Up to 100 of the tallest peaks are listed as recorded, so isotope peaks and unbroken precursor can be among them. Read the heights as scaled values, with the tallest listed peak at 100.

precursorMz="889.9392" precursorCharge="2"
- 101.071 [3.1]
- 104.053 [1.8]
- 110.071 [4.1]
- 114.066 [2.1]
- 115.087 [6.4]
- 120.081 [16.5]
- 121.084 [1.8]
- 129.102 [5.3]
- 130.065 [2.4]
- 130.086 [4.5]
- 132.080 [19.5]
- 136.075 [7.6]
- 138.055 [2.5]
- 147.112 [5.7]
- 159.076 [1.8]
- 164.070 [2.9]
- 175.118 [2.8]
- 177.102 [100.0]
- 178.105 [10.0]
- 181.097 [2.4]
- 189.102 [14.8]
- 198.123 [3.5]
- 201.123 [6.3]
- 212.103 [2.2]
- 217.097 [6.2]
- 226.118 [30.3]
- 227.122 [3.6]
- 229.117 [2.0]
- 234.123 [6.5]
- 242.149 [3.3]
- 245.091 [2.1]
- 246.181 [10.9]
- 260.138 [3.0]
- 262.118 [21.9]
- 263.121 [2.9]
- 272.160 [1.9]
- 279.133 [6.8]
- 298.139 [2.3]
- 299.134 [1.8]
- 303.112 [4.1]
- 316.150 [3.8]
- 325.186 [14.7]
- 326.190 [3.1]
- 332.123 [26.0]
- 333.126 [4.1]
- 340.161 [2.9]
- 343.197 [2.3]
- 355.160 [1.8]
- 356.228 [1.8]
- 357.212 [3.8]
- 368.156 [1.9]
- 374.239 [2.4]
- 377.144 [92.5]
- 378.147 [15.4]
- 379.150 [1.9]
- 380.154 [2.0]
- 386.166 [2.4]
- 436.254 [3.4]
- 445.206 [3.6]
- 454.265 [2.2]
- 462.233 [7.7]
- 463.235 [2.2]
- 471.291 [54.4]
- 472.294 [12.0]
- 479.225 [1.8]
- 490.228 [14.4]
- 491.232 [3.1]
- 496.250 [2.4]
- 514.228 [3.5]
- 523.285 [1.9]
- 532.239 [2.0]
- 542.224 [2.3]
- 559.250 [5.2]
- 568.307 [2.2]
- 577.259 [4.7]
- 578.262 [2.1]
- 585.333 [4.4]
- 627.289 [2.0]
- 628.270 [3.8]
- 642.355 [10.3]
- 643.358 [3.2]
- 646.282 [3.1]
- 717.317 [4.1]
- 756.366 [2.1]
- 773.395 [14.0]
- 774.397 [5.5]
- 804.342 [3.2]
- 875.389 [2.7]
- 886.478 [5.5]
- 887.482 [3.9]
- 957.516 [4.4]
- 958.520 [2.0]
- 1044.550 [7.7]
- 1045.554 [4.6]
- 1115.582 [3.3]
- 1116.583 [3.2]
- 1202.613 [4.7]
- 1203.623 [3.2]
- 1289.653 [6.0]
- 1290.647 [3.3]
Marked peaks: 147.11 = y(1), 246.18 = y(2), 374.24 = y(3), 471.29 = y(4), 585.33 = y(5), 642.36 = y(6), 773.40 = y(7), 886.48 = y(8), 957.52 = y(9), 1044.55 = y(10), 1115.58 = y(11), 1202.61 = y(12), 1289.65 = y(13), 262.12 = b(2), 377.14 = b(3), 490.23 = b(4), 577.26 = b(5), 129.10 = y(1)-H2O, 130.09 = y(1)-NH3, 356.23 = y(3)-H2O, 357.21 = y(3)-NH3, 454.27 = y(4)-NH3, 568.31 = y(5)-NH3, 756.37 = y(7)-NH3, 559.25 = b(5)-H2O, 646.28 = b(6)-H2O, 717.32 = b(7)-H2O, 804.34 = b(8)-H2O, 875.39 = b(9)-H2O, 177.10 = a(1), 234.12 = a(2), 462.23 = a(4), 159.08 = internal SA, 198.12 = internal PQ-CO, 201.12 = internal LS, 212.10 = internal NP, 226.12 = internal PQ, 229.12 = internal DL, 272.16 = internal SAI, 298.14 = internal DLS-H2O, 303.11 = internal MGN, 316.15 = internal DLS, 325.19 = internal PQV, 340.16 = internal NPQ, 343.20 = internal ASAI, 101.07 = imm(Q), 104.05 = imm(M), 120.08 = imm(F), 121.08 = imm(F) M+1, 178.11 = a(1) M+1, 227.12 = internal PQ M+1, 263.12 = b(2) M+1, 326.19 = internal PQV M+1, 378.15 = b(3) M+1, 379.15 = b(3) M+2, 463.24 = a(4) M+1, 472.29 = y(4) M+1, 491.23 = b(4) M+1, 578.26 = b(5) M+1, 643.36 = y(6) M+1, 774.40 = y(7) M+1, 887.48 = y(8) M+1, 958.52 = y(9) M+1, 1045.55 = y(10) M+1, 1116.58 = y(11) M+1, 1203.62 = y(12) M+1, 1290.65 = y(13) M+1
Sequence: (+57.02)-FGDLSSASAIMGNPQVK
Confidence: leaning

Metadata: The sample originates from Rattus norvegicus. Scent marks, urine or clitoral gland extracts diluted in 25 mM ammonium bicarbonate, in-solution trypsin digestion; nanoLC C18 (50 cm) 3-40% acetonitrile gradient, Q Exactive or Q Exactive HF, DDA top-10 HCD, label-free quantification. Conditions of this sample: method: nanoLC-MS/MS, data-dependent acquisition, label-free. Protease: trypsin.